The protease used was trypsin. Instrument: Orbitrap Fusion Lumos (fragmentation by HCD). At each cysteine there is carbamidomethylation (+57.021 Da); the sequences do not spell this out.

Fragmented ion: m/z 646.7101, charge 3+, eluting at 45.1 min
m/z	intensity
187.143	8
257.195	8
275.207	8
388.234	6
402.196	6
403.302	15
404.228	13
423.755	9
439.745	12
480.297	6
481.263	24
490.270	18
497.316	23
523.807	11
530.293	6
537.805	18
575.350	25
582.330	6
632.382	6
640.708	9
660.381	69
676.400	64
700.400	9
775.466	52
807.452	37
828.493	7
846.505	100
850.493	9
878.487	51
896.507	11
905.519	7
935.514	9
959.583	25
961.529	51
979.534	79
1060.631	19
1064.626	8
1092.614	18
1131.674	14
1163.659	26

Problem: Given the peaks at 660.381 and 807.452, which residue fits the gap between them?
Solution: Gap: 147.071 | Match: phenylalanine (F) | Residue mass: 147.068

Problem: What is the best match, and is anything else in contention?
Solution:
  RVIQYFATIAVTGDKKK (prob. 99%)

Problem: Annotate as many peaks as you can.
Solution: [(257.20, "y2-18"), (275.21, "y2"), (388.23, "y7^2"), (402.20, "internal-TGDK"), (403.30, "y3"), (404.23, "b6^2"), (423.76, "y8^2"), (439.75, "b7^2"), (480.30, "y9^2"), (481.26, "b8-18^2"), (490.27, "b8^2"), (497.32, "b4"), (537.81, "b9-18^2"), (575.35, "y5"), (582.33, "b10^2"), (632.38, "a5"), (640.71, "p-18^3"), (660.38, "b5"), (676.40, "y6"), (775.47, "y7"), (807.45, "b6"), (828.49, "y8-18"), (846.51, "y8"), (850.49, "a7"), (878.49, "b7"), (896.51, "b16^2"), (959.58, "y9"), (961.53, "b8-18"), (979.53, "b8"), (1060.63, "y10"), (1064.63, "a9"), (1092.61, "b9"), (1131.67, "y11"), (1163.66, "b10")]

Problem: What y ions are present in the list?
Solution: y2, y3, y5, y6, y7, y8, y9, y10 and y11.

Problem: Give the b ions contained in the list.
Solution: b4, b5, b6, b7, b8, b9, b10 and b16.

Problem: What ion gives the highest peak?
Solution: m/z 846.505, ion y8, the last 8 residues (AVTGDKKK), charge 1+.

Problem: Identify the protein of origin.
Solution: Myosin-2 (Myh2, G3UW82), residues 191 to 207 (shared; other genes: 3).